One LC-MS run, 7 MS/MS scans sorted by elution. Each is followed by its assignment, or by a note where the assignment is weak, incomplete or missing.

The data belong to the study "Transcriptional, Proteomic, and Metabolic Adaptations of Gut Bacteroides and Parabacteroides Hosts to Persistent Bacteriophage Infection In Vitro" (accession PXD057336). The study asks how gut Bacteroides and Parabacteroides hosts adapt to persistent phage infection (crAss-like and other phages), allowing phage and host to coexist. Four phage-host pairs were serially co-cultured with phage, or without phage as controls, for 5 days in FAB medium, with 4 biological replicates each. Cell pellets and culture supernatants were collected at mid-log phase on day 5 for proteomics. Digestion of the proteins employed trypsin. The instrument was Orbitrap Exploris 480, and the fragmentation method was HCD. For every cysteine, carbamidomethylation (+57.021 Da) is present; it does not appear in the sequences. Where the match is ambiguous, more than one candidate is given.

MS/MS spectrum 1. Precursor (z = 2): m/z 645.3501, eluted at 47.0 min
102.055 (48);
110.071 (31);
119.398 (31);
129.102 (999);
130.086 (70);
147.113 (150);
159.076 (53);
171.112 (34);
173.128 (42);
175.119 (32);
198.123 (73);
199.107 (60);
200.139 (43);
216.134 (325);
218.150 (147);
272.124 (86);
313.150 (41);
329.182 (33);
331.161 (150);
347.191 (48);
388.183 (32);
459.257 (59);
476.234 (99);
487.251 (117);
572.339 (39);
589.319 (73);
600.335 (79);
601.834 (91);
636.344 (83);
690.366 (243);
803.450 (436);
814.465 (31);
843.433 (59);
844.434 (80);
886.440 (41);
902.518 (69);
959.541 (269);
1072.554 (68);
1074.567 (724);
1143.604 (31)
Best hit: SKDITRELEAK - highly likely
Molecular formula: C54H96N16O20; Share of listed intensity explained: 68%; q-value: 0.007; Residues whose order the peaks leave open: I4-R6, E7-L8
Labelled peaks:
immonium E	102.055
y1-H2O	129.102
y1-NH3	130.086
y1	147.113
b2-H2O	198.123
b2-NH3	199.107
y2-H2O	200.139
b2	216.134
y2	218.150
b3-H2O	313.150
y3-H2O	329.182
b3	331.161
y3	347.191
y5	589.319
y10^2	601.834
precursor-H2O^2	636.344
y8	959.541
b9	1072.554
y9	1074.567
b10	1143.604

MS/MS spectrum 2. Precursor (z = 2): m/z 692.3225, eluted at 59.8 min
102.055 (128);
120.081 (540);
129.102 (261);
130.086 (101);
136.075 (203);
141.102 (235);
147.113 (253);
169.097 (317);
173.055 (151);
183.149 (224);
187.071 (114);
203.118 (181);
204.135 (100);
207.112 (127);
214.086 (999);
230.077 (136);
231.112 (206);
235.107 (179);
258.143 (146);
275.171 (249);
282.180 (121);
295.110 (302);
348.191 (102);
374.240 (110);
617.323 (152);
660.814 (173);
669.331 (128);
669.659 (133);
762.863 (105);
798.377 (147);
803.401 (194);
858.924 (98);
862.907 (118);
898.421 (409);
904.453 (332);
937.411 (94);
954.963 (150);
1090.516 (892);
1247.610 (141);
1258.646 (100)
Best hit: unidentified
Part of the spectrum fits: FM[Oxidation]GETWDQVQK, charge 2, m/z 692.81; its peaks: y1 147.113, y2 275.171, b2 295.110, y3 374.240, y5 617.323, y6 803.401, y7 904.453, y9 1090.516

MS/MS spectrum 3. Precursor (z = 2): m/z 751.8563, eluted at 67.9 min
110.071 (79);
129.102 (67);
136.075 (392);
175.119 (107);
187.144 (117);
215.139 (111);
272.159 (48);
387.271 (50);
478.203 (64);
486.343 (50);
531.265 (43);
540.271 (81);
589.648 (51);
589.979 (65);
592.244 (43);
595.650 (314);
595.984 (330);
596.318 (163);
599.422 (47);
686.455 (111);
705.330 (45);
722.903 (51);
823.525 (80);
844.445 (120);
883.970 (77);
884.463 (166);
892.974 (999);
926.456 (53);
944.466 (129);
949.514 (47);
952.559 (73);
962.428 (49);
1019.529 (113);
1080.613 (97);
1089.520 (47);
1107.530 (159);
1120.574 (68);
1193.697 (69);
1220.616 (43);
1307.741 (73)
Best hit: unassigned

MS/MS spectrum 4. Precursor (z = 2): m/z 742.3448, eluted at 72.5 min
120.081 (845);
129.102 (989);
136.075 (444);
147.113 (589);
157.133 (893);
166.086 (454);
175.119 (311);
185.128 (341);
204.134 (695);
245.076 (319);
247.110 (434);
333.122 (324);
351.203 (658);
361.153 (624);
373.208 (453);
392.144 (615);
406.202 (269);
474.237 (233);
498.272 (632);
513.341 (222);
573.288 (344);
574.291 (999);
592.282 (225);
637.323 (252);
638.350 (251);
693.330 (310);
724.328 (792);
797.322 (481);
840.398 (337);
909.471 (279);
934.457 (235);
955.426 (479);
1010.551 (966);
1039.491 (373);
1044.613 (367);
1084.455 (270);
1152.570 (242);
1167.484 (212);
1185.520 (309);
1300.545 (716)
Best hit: YPTM[Oxidation]SNSIQGDVR - less likely; alternatively GYSWNEMVEAIGK - less likely
Different peptides fit this precursor.
Labelled peaks (first sequence):
immonium Y	136.075
y1	175.119
y5	574.291
b7	797.322
Likely co-fragmented peptide: AIDTEDFTWGSSR, charge 2, m/z 742.84; its peaks: b2 185.128, y4 406.202, y5 592.282, y6 693.330, y7 840.398, y8 955.426, y10 1185.520, y11 1300.545

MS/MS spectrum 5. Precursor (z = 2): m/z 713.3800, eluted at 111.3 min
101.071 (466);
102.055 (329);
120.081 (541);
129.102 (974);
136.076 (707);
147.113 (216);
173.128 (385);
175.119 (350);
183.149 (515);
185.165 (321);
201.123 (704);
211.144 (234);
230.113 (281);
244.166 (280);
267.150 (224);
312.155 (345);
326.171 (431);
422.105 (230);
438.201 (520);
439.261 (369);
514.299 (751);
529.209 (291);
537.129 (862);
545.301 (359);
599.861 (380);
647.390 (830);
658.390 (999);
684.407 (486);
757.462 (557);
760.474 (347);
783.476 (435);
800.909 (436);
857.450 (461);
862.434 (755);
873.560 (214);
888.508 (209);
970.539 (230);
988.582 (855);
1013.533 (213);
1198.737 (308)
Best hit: not identified
Part of the spectrum fits: EVPIDIIPLYVR, charge 2, m/z 713.92; its peaks: y1 175.119, b3 326.171, y5 647.390, y6 760.474, y7 873.560, y8 988.582

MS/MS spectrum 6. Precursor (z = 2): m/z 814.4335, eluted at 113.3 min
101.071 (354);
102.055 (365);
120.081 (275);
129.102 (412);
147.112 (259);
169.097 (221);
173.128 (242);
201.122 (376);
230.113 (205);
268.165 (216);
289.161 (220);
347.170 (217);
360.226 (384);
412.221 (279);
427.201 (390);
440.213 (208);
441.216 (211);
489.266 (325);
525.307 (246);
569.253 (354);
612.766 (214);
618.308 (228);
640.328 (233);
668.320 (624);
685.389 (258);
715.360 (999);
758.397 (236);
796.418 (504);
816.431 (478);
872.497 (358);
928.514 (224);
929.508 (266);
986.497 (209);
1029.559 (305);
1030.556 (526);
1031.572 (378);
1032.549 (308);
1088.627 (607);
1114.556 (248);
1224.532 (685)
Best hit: none found

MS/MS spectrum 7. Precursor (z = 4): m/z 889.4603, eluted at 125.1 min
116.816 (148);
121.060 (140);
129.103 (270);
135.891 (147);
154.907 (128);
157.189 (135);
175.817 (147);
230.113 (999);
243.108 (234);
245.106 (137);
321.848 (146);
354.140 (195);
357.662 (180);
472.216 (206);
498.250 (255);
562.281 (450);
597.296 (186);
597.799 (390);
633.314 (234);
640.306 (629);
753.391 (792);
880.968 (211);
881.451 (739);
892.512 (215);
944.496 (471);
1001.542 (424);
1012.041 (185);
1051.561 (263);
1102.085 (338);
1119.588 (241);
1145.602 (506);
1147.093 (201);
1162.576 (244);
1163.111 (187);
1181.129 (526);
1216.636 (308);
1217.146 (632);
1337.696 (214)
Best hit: unassigned